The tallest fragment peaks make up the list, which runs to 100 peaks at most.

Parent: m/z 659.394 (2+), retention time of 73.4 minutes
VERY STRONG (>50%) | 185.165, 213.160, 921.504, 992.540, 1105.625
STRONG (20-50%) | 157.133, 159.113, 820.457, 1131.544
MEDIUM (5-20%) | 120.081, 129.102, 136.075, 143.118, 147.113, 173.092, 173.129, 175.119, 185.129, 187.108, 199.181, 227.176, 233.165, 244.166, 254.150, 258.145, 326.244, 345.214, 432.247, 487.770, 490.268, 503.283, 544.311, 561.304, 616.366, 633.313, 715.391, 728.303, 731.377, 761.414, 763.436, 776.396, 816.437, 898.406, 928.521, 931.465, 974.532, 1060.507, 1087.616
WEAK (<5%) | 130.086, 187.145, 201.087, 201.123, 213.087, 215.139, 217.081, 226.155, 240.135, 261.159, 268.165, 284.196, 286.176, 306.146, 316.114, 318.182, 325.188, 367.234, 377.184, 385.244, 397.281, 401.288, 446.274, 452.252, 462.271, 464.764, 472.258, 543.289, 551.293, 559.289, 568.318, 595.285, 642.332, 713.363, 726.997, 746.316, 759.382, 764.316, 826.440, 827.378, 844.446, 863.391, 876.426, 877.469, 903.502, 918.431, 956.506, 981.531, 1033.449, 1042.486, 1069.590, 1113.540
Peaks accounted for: 147.113: y1 | 244.166: y2 | 345.214: y3 | 432.247: y4 | 503.283: y5 | 616.366: y6 | 763.436: y7 | 820.457: y8 | 921.504: y9 | 992.540: y10 | 1105.625: y11 | 213.160: b2 | 326.244: b3 | 397.281: b4 | 129.102: y1-H2O | 130.086: y1-NH3 | 226.155: y2-H2O | 903.502: y9-H2O | 452.252: y9-H2O++ | 974.532: y10-H2O | 487.770: y10-H2O++ | 1087.616: y11-H2O | 544.311: y11-H2O++ | 185.165: a2 | 157.133: internal-IA-CO | 173.092: internal-AT | 185.129: internal-IA | 199.181: internal-II-CO | 227.176: internal-II | 233.165: internal-FI-CO | 261.159: internal-FI | 268.165: internal-IAT-H2O | 286.176: internal-IAT | 306.146: internal-TGF | 318.182: internal-GFI | 377.184: internal-ATGF | 120.081: imm(F)
Best match: VIIATGFIASTPK [99%]
Modified residues: none | Formula: C62H104N14O17 | Calculated monoisotopic mass: 1316.7704 Da | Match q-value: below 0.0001 | Protein match: Bifunctional aspartokinase/homoserine dehydrogenase 1 (KIW84_071920, A0A9D4ZWH6) | Protein's organism: Pisum sativum | Measured neutral mass: 1316.773 Da | Order not shown by the fragments: V1-I2

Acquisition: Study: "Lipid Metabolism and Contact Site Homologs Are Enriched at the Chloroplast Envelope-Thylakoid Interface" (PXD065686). Source species: Lathyrus oleraceus. Experimental condition: material: chloroplast membrane fraction; extract: sucrose gradient membrane fraction, in-gel tryptic digest. Enzymatic digestion was performed using trypsin. Acquired on Orbitrap Eclipse.